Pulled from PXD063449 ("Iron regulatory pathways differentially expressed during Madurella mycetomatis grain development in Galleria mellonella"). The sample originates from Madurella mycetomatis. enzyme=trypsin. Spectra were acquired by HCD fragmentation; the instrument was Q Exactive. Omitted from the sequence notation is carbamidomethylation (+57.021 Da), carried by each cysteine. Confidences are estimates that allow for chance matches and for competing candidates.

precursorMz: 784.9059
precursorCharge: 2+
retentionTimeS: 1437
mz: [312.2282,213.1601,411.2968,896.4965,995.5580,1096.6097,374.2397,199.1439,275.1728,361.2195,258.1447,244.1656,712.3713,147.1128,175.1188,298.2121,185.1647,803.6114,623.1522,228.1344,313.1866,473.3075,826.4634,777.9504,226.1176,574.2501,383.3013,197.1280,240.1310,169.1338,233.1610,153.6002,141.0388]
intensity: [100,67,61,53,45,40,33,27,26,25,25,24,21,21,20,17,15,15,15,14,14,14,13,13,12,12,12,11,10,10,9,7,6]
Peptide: DNDKTVALVHDVSR
Assignment confidence: probable
Modifications: none
Explained intensity: 27%
Cleavages seen: 6 of 13
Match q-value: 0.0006
From protein: Eukaryotic translation initiation factor 3 subunit H (MMYC01_200896, A0A175WEG5)
Organism: Madurella mycetomatis
Observed mass: 1567.797 Da
Identified fragments: 175.12 is y1+, 361.22 is y3+, 712.37 is y6+, 896.50 is y8+, 995.56 is y9+, 1096.61 is y10+, 574.25 is b5+